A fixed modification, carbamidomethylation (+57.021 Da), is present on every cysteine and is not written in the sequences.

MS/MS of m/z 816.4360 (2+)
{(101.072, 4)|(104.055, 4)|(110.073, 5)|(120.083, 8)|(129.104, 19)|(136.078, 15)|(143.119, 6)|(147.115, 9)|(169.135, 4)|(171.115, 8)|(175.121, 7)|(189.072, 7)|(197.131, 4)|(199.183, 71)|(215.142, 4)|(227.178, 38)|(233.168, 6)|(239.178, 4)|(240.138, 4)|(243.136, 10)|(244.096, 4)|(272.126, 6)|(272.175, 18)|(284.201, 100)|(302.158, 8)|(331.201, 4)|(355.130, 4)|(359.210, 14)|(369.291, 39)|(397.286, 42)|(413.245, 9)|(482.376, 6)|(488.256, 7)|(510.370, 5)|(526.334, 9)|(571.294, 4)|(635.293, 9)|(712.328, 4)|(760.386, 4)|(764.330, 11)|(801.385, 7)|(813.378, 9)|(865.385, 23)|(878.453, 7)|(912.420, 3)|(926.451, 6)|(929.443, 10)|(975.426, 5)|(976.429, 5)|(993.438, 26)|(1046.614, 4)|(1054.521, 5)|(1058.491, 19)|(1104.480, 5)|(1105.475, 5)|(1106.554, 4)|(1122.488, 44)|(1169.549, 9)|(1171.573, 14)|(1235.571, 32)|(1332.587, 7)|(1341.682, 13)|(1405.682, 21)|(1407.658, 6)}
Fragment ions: immonium Q 101.072 | immonium M 104.055 | int IG-CO 143.119 | int IG 171.115 | y_1 175.121 | a_2 199.183 | int LE-CO 215.142 | b_2 227.178 | int LE 243.136 | y_2 272.175 | b_3 284.201 | y_3 359.210 | a_4 369.291 | b_4 397.286 | int GLLE 413.245 | a_5 482.376 | y_4 488.256 | b_5 510.370 | y_5-CH4SO 571.294 | y_5 635.293 | y_6 764.330 | y_7-CH4SO 801.385 | y_7 865.385 | y_8-CH4SO 929.443 | y_8-H2O 975.426 | y_8-H2O 13C 976.429 | y_8 993.438 | y_9-CH4SO 1058.491 | y_9-H2O 1104.480 | y_9-H2O 13C 1105.475 | y_9 1122.488 | y_10-CH4SO 1171.573 | y_10 1235.571 | y_12-CH4SO 1341.682 | y_12 1405.682
Potential peptides: {"IIGLLEQTEM[Oxidation]ESPR": "90%"}
Modified residues: oxidation on M10; Error: +20.7 ppm
Likely co-fragmented peptide: MGIYDQLTSEYGEK (2+), giving y_1 147.115 | b_2 189.072 | b_3 302.158 | y_6 712.328 | y_7 813.378 | y_9 1054.521 | y_10 1169.549

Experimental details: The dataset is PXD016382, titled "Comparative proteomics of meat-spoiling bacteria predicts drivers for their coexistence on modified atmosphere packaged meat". Sample conditions: material: bacterial cells; medium: meat simulation medium; time: exponential growth phase. The peptides come from proteins digested with trypsin. Peptides were fragmented with HCD and the spectra were recorded on Q Exactive HF-X.